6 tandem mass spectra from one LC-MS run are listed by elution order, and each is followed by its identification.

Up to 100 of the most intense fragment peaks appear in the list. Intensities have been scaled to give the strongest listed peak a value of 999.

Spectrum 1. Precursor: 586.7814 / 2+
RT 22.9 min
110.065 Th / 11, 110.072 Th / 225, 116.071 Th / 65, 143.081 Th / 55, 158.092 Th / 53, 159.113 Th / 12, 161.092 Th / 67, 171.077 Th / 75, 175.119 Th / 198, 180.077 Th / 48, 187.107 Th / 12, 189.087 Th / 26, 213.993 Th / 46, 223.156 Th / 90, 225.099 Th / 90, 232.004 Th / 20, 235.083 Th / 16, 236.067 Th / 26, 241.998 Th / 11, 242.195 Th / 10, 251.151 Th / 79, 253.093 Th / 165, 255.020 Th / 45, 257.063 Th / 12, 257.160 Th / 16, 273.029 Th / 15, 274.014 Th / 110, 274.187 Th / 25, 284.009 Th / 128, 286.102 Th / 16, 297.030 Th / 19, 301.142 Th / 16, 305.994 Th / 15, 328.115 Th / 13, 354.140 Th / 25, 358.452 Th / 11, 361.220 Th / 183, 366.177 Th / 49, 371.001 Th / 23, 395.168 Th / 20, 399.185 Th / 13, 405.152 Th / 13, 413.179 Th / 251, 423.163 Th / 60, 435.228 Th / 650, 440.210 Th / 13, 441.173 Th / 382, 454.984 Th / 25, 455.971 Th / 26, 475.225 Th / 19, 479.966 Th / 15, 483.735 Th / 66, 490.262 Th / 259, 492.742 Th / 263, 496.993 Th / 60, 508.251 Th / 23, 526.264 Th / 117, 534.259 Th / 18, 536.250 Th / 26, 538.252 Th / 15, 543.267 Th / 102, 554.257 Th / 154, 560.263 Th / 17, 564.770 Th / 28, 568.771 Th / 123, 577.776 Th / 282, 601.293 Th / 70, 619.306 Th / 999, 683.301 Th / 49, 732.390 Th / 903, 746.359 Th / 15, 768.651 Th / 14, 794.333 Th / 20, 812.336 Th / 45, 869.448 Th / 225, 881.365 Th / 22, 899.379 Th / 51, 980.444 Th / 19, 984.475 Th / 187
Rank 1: STDHIEESVR
Match confidence: high, 99%
Also possible: none
Precursor mass error: +1.1 ppm
Species: Homo sapiens
Order taken from the database: none
Interpreted peaks:
  175.12 y1 +R
  274.19 y2 +V
  361.22 y3 +S
  490.26 y4 +E
  619.31 y5 +E
  732.39 y6 +I
  869.45 y7 +H
  435.23 y7++
  984.48 y8 +D
  492.74 y8++
  543.27 y9++ +T
  189.09 b2 +ST
  441.17 b4 +DH
  554.26 b5 +I
  683.30 b6 +E
  812.34 b7 +E
  899.38 b8 +S
  158.09 y1-NH3
  257.16 y2-NH3
  601.29 y5-H2O
  483.74 y8-H2O++
  534.26 y9-H2O++
  171.08 b2-H2O
  286.10 b3-H2O
  423.16 b4-H2O
  536.25 b5-H2O
  794.33 b7-H2O
  881.37 b8-H2O
  161.09 a2
  413.18 a4
  526.26 a5
  577.78 prec-H2O++
  159.11 internal SV-CO
  187.11 internal SV
  223.16 internal HI-CO
  225.10 internal DH-CO
  251.15 internal HI
  253.09 internal DH
  354.14 internal TDH
  366.18 internal DHI
  110.07 H immonium

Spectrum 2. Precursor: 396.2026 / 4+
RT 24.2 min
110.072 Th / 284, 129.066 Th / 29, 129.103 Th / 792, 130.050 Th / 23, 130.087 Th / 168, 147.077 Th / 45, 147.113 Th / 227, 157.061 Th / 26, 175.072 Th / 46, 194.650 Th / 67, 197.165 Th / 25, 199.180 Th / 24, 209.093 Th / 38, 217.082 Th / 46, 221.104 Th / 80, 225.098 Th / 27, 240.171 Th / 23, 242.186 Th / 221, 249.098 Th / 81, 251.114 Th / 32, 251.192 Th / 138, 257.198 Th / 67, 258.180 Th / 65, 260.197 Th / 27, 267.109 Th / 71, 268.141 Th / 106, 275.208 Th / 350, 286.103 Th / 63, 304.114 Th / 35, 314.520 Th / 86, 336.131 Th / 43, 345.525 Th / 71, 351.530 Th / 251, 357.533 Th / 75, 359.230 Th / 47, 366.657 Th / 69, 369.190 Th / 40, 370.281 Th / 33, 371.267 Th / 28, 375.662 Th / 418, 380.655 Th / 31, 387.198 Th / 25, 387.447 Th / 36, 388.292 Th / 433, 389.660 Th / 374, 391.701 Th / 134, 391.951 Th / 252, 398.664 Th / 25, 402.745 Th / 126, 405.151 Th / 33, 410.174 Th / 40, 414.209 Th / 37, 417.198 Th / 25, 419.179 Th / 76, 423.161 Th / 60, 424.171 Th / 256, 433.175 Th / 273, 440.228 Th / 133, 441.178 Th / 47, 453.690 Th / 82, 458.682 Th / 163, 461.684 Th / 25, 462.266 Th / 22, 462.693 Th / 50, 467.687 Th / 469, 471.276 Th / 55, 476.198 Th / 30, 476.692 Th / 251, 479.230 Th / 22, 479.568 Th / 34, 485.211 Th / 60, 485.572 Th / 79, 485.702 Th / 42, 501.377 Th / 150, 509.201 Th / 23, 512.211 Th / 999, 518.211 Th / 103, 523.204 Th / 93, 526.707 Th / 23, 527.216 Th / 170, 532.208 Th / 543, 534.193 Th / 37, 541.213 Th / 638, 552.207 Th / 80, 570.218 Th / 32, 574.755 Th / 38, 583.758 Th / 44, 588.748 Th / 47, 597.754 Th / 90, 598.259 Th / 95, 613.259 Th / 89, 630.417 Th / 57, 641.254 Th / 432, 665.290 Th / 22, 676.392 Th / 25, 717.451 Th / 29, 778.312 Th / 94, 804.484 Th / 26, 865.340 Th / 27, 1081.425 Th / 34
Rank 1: (pyro)-QREDEHSSELLKK
Match confidence: high, 99%
Also possible: none
Precursor mass error: +1.2 ppm
Species: Homo sapiens
Order taken from the database: Q1-R2, E3-D4
Interpreted peaks:
  147.11 y1 +K
  275.21 y2 +K
  388.29 y3 +L
  194.65 y3++
  501.38 y4 +L
  251.19 y4++
  630.42 y5 +E
  717.45 y6 +S
  359.23 y6++
  804.48 y7 +S
  402.75 y7++
  471.28 y8++ +H
  314.52 y8+++
  357.53 y9+++ +E
  268.14 b2 +(pyro)-QR
  512.21 b4 +ED
  641.25 b5 +E
  778.31 b6 +H
  389.66 b6++
  865.34 b7 +S
  433.18 b7++
  476.69 b8++ +S
  1081.43 b9 +E
  541.21 b9++
  597.75 b10++ +L
  479.23 b12+++ +LK
  129.10 y1-H2O
  130.09 y1-NH3
  257.20 y2-H2O
  258.18 y2-NH3
  370.28 y3-H2O
  371.27 y3-NH3
  462.27 y8-H2O++
  251.11 b2-NH3
  380.66 b6-H2O++
  424.17 b7-H2O++
  467.69 b8-H2O++
  532.21 b9-H2O++
  588.75 b10-H2O++
  369.19 a3
  613.26 a5
  391.70 prec-H2O++++
  391.95 prec-NH3++++
  147.08 internal SS-CO
  157.06 internal SS-H2O
  175.07 internal SS
  217.08 internal SE
  225.10 internal HS
  242.19 internal LK
  249.10 internal EH-H2O
  267.11 internal EH
  286.10 internal SSE-H2O
  304.11 internal SSE
  417.20 internal SSEL
  110.07 H immonium
  479.57 b12+++ 13C
  598.26 b10++ 13C

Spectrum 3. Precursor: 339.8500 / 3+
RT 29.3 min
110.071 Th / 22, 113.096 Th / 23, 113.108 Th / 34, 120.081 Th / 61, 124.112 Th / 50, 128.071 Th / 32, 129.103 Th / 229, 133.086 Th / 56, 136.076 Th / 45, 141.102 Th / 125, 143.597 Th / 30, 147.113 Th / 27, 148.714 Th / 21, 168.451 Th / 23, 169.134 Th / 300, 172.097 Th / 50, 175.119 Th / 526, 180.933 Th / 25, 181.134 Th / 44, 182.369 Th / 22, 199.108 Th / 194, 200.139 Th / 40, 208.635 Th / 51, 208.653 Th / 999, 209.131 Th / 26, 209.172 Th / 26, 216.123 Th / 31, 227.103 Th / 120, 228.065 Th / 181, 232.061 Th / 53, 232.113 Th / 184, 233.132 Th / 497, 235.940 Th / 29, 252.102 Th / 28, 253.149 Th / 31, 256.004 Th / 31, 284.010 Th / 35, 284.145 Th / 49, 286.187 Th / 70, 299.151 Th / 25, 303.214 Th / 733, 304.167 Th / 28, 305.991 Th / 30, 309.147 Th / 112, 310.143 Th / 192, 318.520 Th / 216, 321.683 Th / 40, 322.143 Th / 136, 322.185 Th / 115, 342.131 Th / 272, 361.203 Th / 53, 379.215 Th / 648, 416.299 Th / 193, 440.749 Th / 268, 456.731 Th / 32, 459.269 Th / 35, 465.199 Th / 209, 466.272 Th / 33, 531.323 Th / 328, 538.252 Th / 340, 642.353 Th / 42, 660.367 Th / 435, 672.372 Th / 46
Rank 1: M(ox)LPEDIKR
Match confidence: fairly high, 90%
Also possible: none
Precursor mass error: -4.2 ppm
Species: Homo sapiens
Order taken from the database: M1-L2
Interpreted peaks:
  175.12 y1 +R
  303.21 y2 +K
  416.30 y3 +I
  208.65 y3++
  531.32 y4 +D
  660.37 y5 +E
  379.22 y6++ +P
  286.19 y2-NH3
  143.60 y2-NH3++
  200.14 y3-NH3++
  642.35 y5-H2O
  321.68 y5-H2O++
  538.25 b5-CH4SO
  233.13 a2
  318.52 prec-CH4SO+++
  199.11 internal PE-CO
  227.10 internal PE
  342.13 internal PED

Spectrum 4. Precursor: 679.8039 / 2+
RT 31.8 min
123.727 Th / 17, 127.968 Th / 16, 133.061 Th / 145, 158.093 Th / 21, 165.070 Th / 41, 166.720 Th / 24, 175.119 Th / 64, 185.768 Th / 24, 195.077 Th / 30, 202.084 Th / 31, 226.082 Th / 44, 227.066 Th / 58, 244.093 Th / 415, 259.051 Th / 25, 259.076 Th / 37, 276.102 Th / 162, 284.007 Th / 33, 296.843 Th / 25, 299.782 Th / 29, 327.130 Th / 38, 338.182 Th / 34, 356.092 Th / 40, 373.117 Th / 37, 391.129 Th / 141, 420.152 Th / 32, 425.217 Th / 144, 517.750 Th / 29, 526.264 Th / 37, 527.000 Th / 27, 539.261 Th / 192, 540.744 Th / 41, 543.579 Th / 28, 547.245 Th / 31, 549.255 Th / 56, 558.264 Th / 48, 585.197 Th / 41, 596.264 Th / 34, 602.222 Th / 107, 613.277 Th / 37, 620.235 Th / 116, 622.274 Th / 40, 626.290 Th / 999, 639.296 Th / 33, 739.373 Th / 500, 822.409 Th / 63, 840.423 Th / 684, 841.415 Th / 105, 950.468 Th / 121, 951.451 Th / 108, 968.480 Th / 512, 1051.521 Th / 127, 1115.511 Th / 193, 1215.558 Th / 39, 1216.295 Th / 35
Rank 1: DQM(ox)QTISNSYR
Match confidence: high, 99%
Also possible: none
Precursor mass error: +0.0 ppm
Species: Homo sapiens
Order taken from the database: D1-Q2
Interpreted peaks:
  175.12 y1 +R
  338.18 y2 +Y
  425.22 y3 +S
  539.26 y4 +N
  626.29 y5 +S
  739.37 y6 +I
  840.42 y7 +T
  968.48 y8 +Q
  1115.51 y9 +M(ox)
  558.26 y9++
  244.09 b2 +DQ
  391.13 b3 +M(ox)
  620.24 b5 +QT
  158.09 y1-NH3
  822.41 y7-H2O
  950.47 y8-H2O
  951.45 y8-NH3
  1051.52 y9-CH4SO
  526.26 y9-CH4SO++
  549.26 y9-H2O++
  226.08 b2-H2O
  227.07 b2-NH3
  327.13 b3-CH4SO
  373.12 b3-H2O
  602.22 b5-H2O
  202.08 internal SN
  276.10 internal QM(ox)

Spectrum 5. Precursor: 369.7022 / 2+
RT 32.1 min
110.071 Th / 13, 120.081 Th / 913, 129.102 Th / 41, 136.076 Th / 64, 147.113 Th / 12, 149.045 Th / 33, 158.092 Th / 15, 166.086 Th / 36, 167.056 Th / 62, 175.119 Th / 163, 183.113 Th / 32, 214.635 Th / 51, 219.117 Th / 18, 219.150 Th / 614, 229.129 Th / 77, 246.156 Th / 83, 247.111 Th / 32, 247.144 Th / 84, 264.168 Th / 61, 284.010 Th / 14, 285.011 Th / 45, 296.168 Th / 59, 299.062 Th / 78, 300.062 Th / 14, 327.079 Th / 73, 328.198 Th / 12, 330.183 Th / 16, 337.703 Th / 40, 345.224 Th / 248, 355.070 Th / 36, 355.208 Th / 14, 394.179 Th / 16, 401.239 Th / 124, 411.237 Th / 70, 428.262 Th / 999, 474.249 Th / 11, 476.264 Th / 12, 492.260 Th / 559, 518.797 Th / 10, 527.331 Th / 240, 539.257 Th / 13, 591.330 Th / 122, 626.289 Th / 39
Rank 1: FVM(ox)VAR
Match confidence: high, 99%
Also possible: none
Precursor mass error: +0.6 ppm
Order taken from the database: none
Interpreted peaks:
  175.12 y1 +R
  246.16 y2 +A
  345.22 y3 +V
  492.26 y4 +M(ox)
  591.33 y5 +V
  296.17 y5++
  247.14 b2 +FV
  394.18 b3 +M(ox)
  158.09 y1-NH3
  328.20 y3-NH3
  428.26 y4-CH4SO
  474.25 y4-H2O
  527.33 y5-CH4SO
  264.17 y5-CH4SO++
  330.18 b3-CH4SO
  219.15 a2
  337.70 prec-CH4SO++
  219.12 internal VM(ox)-CO
  247.11 internal VM(ox)
  120.08 F immonium

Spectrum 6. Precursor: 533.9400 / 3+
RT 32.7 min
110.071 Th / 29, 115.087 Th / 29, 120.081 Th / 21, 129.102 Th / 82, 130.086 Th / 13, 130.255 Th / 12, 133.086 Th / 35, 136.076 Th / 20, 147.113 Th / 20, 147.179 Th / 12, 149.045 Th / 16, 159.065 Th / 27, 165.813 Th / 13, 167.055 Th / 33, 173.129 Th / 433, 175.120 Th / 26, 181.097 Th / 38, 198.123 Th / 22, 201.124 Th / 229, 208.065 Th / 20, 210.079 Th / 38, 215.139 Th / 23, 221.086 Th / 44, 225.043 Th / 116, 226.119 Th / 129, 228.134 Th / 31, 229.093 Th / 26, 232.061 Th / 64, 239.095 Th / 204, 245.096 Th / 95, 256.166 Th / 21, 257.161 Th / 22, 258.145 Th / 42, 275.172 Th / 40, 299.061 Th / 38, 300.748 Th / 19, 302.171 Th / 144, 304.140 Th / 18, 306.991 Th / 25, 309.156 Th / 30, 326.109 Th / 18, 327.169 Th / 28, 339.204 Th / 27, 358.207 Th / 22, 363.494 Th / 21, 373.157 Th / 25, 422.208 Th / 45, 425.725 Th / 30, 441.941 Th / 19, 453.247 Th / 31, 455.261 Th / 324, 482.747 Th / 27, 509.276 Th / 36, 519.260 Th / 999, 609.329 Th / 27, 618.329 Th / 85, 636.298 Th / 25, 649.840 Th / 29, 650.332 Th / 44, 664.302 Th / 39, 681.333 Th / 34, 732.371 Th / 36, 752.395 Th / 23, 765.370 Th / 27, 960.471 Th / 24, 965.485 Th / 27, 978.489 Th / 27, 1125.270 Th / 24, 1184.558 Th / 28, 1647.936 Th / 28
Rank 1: SLTPQLNNNVPM(ox)QK
Match confidence: fairly high, 90%
Also possible: none
Precursor mass error: -6.5 ppm
Species: Homo sapiens
Order taken from the database: S1-L2, P4-N8
Interpreted peaks:
  147.11 y1 +K
  275.17 y2 +Q
  422.21 y3 +M(ox)
  519.26 y4 +P
  618.33 y5 +V
  732.37 y6 +N
  201.12 b2 +SL
  302.17 b3 +T
  129.10 y1-H2O
  130.09 y1-NH3
  257.16 y2-H2O
  258.15 y2-NH3
  358.21 y3-CH4SO
  455.26 y4-CH4SO
  509.28 b5-H2O
  173.13 a2
  198.12 internal PQ-CO
  215.14 internal LT
  226.12 internal PQ
  228.13 internal LN
  229.09 internal NN
  245.10 internal PM(ox)
  309.16 internal TPQ-H2O
  327.17 internal TPQ
  339.20 internal PQL
  373.16 internal PM(ox)Q
  453.25 internal PQLN
  681.33 internal PQLNNN

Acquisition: Sample source (organism): Homo sapiens. Digest: trypsin. The fragments were produced by HCD.